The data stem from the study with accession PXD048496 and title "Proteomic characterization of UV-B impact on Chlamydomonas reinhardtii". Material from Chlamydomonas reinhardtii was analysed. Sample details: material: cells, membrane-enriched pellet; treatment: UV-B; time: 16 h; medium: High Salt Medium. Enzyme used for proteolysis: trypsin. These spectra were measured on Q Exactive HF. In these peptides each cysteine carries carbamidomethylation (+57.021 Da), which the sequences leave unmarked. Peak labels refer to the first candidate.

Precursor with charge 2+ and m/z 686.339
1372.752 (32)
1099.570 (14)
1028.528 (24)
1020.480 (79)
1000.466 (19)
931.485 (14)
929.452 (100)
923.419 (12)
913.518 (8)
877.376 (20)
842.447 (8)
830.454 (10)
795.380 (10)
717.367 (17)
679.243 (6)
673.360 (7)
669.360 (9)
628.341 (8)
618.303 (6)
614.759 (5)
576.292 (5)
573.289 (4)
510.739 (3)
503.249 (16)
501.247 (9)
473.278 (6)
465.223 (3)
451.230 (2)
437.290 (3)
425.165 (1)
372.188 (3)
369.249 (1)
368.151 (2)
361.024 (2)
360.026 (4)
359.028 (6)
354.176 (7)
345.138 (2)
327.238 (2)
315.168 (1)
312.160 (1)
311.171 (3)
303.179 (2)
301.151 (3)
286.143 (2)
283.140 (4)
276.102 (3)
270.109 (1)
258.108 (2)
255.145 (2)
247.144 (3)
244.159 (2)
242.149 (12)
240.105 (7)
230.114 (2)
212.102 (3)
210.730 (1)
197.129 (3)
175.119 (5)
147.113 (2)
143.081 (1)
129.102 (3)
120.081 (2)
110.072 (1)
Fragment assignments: y1+ 175.12, y6+ 618.30, y7+ 717.37, y9+ 929.45, b3+ 230.11, b4+ 301.15, b5+ 372.19, b3-H2O+ 212.10, b4-H2O+ 283.14, b5-H2O+ 354.18, int. AAAP 311.17
Peptide matches:
1. ASAAAAPDVMAGPSR [confident, 98%]
Elemental formula: C56H94N18O20S
Theoretical neutral mass: 1370.6612 Da
From protein: Cytochrome c synthesis 5 protein (CCS5, D3K371)
Residues: 231-245
Observed mass: 1370.663 Da